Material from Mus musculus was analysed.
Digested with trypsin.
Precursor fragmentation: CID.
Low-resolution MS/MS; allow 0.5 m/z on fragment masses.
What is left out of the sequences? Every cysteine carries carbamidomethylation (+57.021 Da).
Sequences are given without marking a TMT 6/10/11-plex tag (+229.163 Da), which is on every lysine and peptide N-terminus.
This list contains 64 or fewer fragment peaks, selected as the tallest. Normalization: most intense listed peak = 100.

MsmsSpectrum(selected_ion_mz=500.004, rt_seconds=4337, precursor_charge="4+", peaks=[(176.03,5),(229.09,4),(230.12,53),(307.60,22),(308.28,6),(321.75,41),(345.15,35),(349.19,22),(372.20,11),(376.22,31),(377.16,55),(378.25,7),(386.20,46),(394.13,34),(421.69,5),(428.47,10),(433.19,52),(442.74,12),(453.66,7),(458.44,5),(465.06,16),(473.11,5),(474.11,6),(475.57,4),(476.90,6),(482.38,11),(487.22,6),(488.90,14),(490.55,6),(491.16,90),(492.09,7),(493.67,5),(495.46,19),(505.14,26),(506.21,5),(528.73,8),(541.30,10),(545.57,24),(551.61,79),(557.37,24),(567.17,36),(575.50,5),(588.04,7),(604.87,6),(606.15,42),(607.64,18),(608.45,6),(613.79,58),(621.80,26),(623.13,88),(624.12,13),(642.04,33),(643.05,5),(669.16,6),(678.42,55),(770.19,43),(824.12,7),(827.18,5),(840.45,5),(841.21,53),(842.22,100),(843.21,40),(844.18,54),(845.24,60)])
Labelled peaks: 376.22 y1 +K, 557.37 y7^2+, 372.20 y7^3+, 613.79 y8^2+ +L, 551.61 y11^3+ +CHE, 345.15 b1 +D, 386.20 b4^2+ +CHE, 442.74 b5^2+ +L, 528.73 b7^2+ +DG, 621.80 b8^2+ +W, 541.30 b11^3+ +IHE, 321.75 b3^2+ or y3^2+, 505.14 y2 or b2, 642.04 b3 or y3, 678.42 y9^2+ or b9^2+, 495.46 parent-18^4+
Putative IDs:
* DCHELDGWIHEK | 99%
Monoisotopic mass: 1995.9878 Da; Bond coverage: 6 of 11; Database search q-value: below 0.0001; Organism: Mus musculus; Measured neutral mass: 1995.987 Da